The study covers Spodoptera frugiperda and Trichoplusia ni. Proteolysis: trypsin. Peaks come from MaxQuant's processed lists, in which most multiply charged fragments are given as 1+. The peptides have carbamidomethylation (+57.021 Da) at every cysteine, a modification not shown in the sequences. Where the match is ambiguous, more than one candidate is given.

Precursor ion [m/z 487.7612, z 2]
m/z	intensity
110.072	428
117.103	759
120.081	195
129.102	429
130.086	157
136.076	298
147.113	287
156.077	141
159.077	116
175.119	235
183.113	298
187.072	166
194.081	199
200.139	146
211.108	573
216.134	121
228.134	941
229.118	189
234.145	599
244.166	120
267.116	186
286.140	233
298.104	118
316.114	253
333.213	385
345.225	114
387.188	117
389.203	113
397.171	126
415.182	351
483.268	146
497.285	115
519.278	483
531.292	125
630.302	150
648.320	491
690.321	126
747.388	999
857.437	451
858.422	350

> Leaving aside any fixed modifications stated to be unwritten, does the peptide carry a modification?
No, there is none to report.

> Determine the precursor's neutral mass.
973.508 Da, from (m/z − 1.00728) × 2.

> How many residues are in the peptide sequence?
Length: 9 residues.

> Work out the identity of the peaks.
ion	m/z
y1	147.113
y2	234.145
y3	333.213
y5	519.278
y6	648.320
y7	747.388
b2	228.134
y1-H2O	129.102
y1-NH3	130.086
y2-H2O	216.134
y8-H2O	857.437
y8-NH3	858.422
b2-NH3	211.108
a2	200.139
int EG-CO	159.077
int EG	187.072
int VE	229.118
int VEG	286.140
int EGE-H2O	298.104
int EGE	316.114
int VEGE	415.182

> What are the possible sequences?
VQVEGEVSK, secure, 99%

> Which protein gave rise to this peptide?
Regulatory protein zeste (SFRICE_000716, A0A2H1WJI6, Spodoptera frugiperda), residues 1138 to 1146 (not unique: other genes encoding it, 1).

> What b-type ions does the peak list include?
b2.

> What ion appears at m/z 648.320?
Assignment for m/z 648.320: y6, i.e. the last 6 residues (EGEVSK), charge 1+.